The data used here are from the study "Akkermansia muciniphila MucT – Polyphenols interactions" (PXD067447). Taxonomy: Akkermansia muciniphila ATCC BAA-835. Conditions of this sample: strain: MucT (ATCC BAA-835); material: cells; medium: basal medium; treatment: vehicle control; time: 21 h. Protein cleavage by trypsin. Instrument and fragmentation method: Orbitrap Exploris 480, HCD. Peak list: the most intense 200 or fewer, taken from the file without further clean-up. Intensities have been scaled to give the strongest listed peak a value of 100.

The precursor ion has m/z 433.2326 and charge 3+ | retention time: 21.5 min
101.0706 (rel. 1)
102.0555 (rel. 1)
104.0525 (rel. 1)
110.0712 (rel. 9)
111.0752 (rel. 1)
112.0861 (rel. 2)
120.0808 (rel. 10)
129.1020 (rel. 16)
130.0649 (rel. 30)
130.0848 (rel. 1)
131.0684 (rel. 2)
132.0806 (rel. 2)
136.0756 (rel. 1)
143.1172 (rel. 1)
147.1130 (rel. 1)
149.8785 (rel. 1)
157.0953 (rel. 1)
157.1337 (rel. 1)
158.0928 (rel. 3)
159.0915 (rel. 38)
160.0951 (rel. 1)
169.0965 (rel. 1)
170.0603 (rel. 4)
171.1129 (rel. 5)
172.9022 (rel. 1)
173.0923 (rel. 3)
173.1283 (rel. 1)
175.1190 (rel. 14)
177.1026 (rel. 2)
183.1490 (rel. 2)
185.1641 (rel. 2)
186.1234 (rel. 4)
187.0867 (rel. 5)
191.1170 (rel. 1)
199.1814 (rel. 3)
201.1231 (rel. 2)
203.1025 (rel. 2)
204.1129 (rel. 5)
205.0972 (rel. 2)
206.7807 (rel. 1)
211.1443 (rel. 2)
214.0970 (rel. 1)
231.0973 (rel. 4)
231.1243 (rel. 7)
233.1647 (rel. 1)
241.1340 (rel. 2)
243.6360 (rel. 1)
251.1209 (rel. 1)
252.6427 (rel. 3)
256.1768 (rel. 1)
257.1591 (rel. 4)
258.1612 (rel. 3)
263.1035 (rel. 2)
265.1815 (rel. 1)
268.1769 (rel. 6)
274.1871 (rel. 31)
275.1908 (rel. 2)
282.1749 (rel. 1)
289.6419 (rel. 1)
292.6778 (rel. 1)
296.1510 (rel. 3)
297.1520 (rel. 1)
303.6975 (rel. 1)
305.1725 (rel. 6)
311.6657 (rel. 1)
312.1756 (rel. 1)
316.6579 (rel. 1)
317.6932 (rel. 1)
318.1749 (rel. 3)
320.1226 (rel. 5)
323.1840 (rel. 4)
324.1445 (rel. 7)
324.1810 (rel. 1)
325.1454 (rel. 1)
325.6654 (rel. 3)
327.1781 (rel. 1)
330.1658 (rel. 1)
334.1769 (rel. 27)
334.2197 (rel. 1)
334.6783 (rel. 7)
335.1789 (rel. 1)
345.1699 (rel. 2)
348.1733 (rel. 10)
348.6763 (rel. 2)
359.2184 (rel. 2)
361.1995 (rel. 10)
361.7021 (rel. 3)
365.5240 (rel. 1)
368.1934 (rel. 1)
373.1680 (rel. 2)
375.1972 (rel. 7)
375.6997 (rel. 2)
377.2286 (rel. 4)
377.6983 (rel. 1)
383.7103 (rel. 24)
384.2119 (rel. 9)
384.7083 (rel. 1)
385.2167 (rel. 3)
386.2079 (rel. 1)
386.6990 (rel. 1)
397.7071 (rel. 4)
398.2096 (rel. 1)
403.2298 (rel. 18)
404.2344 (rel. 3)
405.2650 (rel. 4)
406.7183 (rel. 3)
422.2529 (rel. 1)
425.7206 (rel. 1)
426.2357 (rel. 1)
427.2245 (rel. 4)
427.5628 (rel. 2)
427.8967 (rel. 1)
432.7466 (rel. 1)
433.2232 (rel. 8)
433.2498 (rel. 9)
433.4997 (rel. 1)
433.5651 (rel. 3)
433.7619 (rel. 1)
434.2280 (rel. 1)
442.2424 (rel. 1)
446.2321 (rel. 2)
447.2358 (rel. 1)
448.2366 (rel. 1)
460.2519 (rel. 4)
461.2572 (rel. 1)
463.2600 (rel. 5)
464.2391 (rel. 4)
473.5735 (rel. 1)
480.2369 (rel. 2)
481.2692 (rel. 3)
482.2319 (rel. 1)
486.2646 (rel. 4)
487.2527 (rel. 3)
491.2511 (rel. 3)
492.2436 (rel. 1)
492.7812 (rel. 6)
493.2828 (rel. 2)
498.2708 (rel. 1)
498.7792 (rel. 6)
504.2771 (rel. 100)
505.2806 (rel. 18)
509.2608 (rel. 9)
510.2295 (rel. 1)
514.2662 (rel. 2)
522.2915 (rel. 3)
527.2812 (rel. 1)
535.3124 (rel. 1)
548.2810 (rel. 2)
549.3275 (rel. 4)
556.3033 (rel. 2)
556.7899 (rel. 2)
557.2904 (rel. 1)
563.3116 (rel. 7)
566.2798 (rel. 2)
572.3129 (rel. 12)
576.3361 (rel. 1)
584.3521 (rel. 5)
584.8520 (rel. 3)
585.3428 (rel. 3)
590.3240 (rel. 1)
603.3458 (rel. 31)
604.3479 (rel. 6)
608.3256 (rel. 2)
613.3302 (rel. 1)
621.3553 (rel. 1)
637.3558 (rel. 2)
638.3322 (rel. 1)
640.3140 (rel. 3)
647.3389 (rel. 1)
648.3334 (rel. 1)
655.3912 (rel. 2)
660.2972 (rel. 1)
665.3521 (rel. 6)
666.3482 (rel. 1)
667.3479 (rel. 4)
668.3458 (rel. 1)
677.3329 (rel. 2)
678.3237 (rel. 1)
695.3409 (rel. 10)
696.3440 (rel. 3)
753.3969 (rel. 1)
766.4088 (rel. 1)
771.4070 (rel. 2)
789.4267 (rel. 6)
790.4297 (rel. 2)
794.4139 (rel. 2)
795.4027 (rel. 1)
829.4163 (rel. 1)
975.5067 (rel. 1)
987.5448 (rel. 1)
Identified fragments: 102.06 [imm E], 110.07 [imm H], 111.08 [imm H isotope], 112.09 [imm R-NH3], 158.09 [y1-NH3], 159.09 [imm W], 160.10 [imm W isotope], 169.10 [b2-NH3], 173.13 [internal-VT-CO], 175.12 [y1], 186.12 [b2], 201.12 [internal-VT], 203.10 [internal-TE-CO], 231.10 [internal-TE], 243.64 [y4-H2O++], 252.64 [y4++], 256.18 [y2-H2O], 257.16 [y2-NH3], 274.19 [y2], 275.19 [y2 isotope], 296.15 [internal-HW-CO], 297.15 [internal-HW-CO isotope], 305.17 [b3-H2O], 323.18 [b3], 324.14 [internal-HW], 325.15 [internal-HW isotope], 330.17 [internal-VTE], 345.17 [internal-WW-CO], 348.17 [b5++], 348.68 [b5++ isotope], 373.17 [internal-WW], 385.22 [y3-H2O], 386.21 [y3-NH3], 386.70 [y6-NH3++], 397.71 [b6++], 398.21 [b6++ isotope], 403.23 [y3], 404.23 [y3 isotope], 427.22 [precursor-H2O+++], 427.56 [precursor-H2O+++ isotope], 427.90 [precursor-H2O+++ 2nd isotope], 481.27 [a4], 486.26 [y4-H2O], 487.25 [y4-NH3], 491.25 [b4-H2O], 504.28 [y4], 505.28 [y4 isotope], 509.26 [b4], 556.79 [y8++], 557.29 [y8++ isotope], 603.35 [y5], 604.35 [y5 isotope], 667.35 [a5], 668.35 [a5 isotope], 677.33 [b5-H2O], 695.34 [b5], 696.34 [b5 isotope], 771.41 [y6-H2O], 789.43 [y6], 790.43 [y6 isotope], 794.41 [b6], 975.51 [y7]
Candidate: GKHWWVTEVR (confidence 99%)
Modified residues: none
Chemical formula: C61H88N18O14
Calculated mass: 1296.6727 Da
Precursor mass error: +2.5 ppm
From protein: LPS biosynthesis protein-like protein (Amuc_1750, B2UML2)
Species: Akkermansia muciniphila
Measured neutral mass: 1296.676 Da
Order not shown by the fragments: G1-K2